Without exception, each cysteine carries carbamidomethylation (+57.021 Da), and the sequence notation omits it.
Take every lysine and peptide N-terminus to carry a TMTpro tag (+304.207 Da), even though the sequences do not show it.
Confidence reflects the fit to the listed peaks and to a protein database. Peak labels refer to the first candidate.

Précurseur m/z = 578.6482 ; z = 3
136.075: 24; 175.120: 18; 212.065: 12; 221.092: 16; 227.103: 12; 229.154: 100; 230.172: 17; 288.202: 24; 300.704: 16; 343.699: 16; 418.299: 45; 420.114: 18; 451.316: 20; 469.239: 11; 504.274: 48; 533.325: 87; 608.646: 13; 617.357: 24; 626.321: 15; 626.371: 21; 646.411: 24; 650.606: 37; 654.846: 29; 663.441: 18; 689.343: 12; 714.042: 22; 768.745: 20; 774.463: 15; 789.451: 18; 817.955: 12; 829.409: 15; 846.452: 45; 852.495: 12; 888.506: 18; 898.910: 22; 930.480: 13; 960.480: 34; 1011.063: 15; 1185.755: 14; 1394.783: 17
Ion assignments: y1 at 175.120 | y2 at 288.202 | b1 at 418.299 | y4 at 504.274 | b2 at 533.325 | y5 at 617.357 | b3 at 646.411 | b4 at 774.463 | y7-NH3 at 829.409 | b5 at 888.506 | y8 at 960.480
Proposed peptides:
  LDLQNNDISELR [99%]
PTMs: only the fixed ones
Monoisotopic mass: 1732.9280 Da
Precursor mass error: -3.0 ppm
Explained intensity: 36%
Bonds covered: 9 of 11
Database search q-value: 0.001
Measured neutral mass: 1732.923 Da

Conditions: Species of origin: Homo sapiens. Recorded for this sample: run type: fraction series; material: spinal cord tissue; extract: high-pH reversed-phase peptide fraction; fraction: 60. The protein sample was treated with trypsin for digestion. Acquisition: HCD on Orbitrap Astral.